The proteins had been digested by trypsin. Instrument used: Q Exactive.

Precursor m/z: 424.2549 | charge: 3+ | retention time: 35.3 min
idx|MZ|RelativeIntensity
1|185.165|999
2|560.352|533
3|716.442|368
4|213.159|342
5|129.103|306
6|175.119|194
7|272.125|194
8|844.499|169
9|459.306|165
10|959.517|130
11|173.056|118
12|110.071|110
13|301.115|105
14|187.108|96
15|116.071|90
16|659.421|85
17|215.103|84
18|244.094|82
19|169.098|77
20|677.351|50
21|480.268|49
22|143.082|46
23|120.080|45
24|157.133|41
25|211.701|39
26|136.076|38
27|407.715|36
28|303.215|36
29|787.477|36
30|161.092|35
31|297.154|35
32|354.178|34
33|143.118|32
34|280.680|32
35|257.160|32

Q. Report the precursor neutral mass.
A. Take the m/z, subtract 1.00728, multiply what remains by 3, and you get 1269.743 Da.

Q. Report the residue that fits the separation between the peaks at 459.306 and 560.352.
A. Subtraction gives 101.046, which matches the residue mass of threonine (T) (101.048).

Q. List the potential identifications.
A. VLVDGAGVTGVKR
Match confidence: 99%
Close rivals: none in contention

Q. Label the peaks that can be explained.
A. a2 = 185.165 | y5 = 560.352 | y7 = 716.442 | b2 = 213.159 | y1 = 175.119 | int VDG = 272.125 | y9 = 844.499 | y4 = 459.306 | y10 = 959.517 | int DG = 173.056 | int DGAG = 301.115 | int VD-CO = 187.108 | y6 = 659.421 | int VD = 215.103 | int DGA = 244.094 | y10++ = 480.268 | y2 = 303.215 | y8 = 787.477 | y5++ = 280.680